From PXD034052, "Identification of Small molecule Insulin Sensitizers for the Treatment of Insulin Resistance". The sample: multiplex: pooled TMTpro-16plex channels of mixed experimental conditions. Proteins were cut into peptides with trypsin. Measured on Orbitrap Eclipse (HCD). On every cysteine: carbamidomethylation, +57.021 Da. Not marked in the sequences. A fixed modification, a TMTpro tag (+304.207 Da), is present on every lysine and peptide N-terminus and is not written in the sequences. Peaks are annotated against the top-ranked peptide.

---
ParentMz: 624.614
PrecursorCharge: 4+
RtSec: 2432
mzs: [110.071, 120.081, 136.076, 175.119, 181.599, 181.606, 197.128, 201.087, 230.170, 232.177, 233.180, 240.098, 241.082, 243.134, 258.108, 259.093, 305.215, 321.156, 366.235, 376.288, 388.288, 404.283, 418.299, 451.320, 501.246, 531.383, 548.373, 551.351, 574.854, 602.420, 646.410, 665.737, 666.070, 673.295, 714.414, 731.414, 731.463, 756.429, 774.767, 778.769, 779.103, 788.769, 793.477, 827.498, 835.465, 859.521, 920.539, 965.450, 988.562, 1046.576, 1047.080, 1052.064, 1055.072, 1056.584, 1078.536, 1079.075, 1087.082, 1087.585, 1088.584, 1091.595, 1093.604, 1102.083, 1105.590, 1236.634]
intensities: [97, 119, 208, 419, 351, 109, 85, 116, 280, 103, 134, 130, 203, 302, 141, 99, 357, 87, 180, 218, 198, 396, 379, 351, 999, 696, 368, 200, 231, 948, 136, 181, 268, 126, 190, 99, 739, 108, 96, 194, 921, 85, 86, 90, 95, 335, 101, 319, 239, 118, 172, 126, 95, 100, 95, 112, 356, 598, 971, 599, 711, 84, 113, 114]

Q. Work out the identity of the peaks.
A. 175.119 [y(1) +R]; 501.246 [y(3) +YY]; 673.295 [y(5) +GD]; 1105.590 [y(6) +K]; 1236.634 [y(7) +M]; 1046.576 [y(11)^2+]; 404.283 [b(1) +V]; 551.351 [b(2) +F]; 714.414 [b(3) +Y]; 827.498 [b(4) +L]; 665.737 [b(9)^3+]; 321.156 [y(2)-NH3]; 1087.585 [y(6)-H2O]; 376.288 [a(1)]; 120.081 [immonium F]; 136.076 [immonium Y]; 305.215 [intact tag]; 666.070 [b(9)^3+ isotope]; 1047.080 [y(11)^2+ isotope]

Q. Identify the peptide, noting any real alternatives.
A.
- VFYLKMKGDYYR, probability 99%

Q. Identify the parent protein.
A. 14-3-3 protein eta (Ywhah, P68510), residues 121 to 132; the same sequence is also encoded elsewhere (other genes: 3).